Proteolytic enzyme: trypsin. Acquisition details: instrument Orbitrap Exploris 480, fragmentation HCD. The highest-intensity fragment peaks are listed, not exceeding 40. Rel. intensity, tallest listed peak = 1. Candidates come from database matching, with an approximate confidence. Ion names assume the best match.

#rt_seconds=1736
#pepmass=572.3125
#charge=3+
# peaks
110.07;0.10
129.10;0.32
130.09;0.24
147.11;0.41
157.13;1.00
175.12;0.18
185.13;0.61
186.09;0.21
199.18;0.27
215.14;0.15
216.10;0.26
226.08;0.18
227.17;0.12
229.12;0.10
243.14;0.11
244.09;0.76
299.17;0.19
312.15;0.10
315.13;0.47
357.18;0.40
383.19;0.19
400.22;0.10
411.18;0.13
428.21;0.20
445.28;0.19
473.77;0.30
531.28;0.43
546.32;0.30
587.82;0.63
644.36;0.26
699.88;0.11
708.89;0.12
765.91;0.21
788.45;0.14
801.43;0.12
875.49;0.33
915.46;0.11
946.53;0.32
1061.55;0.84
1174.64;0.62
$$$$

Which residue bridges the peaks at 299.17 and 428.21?
A difference of 129.04 is observed; it matches glutamate (E), residue mass 129.04.

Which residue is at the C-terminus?
Lysine, symbol K.

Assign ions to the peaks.
147.11: y1
445.28: y5
546.32: y6
788.45: y8
875.49: y9
946.53: y10
473.77: y10^2
1061.55: y11
531.28: y11^2
1174.64: y12
587.82: y12^2
644.36: y13^2
708.89: y14^2
765.91: y15^2
801.43: y16^2
185.13: b2
299.17: b3
428.21: b4
129.10: y1-H2O
130.09: y1-NH3
699.88: y14-H2O^2
411.18: b4-NH3
157.13: a2
400.22: a4
186.09: int(AN)
199.18: int(II-CO)
215.14: int(EI-CO)
216.10: int(TGG)
226.08: int(NE-H2O)
227.17: int(II)
229.12: int(ID)
243.14: int(EI)
244.09: int(NE)
315.13: int(ANE)
357.18: int(NEI)

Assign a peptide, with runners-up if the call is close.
{"LANEIIDASNKTGGAIK": "confident"}

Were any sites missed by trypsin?
1, located after K11.

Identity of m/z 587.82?
The identity of the m/z 587.82 peak is y12^2: the last 12 residues (IDASNKTGGAIK), charge 2+.

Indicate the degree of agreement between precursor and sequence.
-6.1 ppm, based on a calculated m/z of 572.3160.